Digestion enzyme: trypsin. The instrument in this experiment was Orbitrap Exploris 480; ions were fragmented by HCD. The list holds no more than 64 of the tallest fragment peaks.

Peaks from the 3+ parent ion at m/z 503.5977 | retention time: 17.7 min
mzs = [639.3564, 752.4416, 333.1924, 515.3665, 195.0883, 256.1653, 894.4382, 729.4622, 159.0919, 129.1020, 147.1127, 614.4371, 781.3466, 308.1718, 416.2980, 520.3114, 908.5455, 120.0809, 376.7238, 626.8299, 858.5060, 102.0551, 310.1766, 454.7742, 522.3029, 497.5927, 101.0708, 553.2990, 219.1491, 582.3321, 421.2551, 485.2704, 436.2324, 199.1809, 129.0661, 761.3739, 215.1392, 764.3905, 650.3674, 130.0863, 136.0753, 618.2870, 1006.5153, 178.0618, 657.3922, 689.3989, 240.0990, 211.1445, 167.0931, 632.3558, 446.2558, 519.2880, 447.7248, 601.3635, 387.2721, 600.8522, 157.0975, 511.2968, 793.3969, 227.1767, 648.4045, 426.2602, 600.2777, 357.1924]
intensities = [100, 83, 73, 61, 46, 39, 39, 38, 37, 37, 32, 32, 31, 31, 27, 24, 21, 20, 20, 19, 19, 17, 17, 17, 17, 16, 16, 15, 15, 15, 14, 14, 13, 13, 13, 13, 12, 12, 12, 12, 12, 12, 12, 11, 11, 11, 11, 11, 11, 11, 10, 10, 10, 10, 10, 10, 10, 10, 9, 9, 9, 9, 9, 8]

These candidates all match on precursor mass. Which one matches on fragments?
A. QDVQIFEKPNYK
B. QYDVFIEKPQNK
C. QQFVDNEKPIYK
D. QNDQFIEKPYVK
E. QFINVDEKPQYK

QQFVDNEKPIYK, option C. Matched b and y ions per candidate: 2 for A, 1 for B, 9 for C, 1 for D and 3 for E.

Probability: 99%
Fragment ions:
147.1127: y_1 +K
310.1766: y_2 +Y
520.3114: y_4 +PI
648.4045: y_5 +K
446.2558: y_7^2+ +NE
1006.5153: y_8 +D
553.2990: y_9^2+ +V
626.8299: y_10^2+ +F
618.2870: b_5
129.1020: y_1-18
130.0863: y_1-17
240.0990: b_2-17
600.2777: b_5-18
101.0708: a_1
497.5927: parent-18^3+
102.0551: immonium E
120.0809: immonium F
136.0753: immonium Y
Looks chimeric with: GHILTQEDVVIRK (3+, m/z 503.30): b_2 195.0883, b_3 308.1718, y_3 416.2980, b_4 421.2551, y_4 515.3665, b_5 522.3029, y_5 614.4371, y_6 729.4622, y_7 858.5060